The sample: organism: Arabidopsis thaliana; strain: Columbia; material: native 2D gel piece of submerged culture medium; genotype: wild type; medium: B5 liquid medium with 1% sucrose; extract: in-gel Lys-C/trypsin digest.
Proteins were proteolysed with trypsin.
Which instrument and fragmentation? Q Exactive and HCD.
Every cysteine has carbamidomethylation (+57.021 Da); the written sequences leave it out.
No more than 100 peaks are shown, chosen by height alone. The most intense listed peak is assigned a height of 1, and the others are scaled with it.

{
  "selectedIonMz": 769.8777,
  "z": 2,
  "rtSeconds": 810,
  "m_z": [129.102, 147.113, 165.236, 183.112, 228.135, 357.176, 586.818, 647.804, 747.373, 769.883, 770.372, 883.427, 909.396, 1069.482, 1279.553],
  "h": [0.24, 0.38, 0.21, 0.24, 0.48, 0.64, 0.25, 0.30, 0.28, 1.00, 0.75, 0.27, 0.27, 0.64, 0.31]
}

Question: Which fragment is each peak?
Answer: 147.113 is y1 +K, 883.427 is y7, 1069.482 is y9 +GE, 228.135 is b2 +LN, 357.176 is b3 +E, 1279.553 is b11, 129.102 is y1-H2O, 647.804 is y11-NH3^2

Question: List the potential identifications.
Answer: LNELGEHDNEQLK
Assignment confidence: 99%

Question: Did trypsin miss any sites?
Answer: None present.

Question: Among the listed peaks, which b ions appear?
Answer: b2, b3 and b11.

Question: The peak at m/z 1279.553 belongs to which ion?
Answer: That peak, m/z 1279.553, is b11: the first 11 residues (LNELGEHDNEQ), charge 1+.

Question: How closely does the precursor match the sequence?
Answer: From the calculated m/z, 769.8759, an error of +2.3 ppm follows.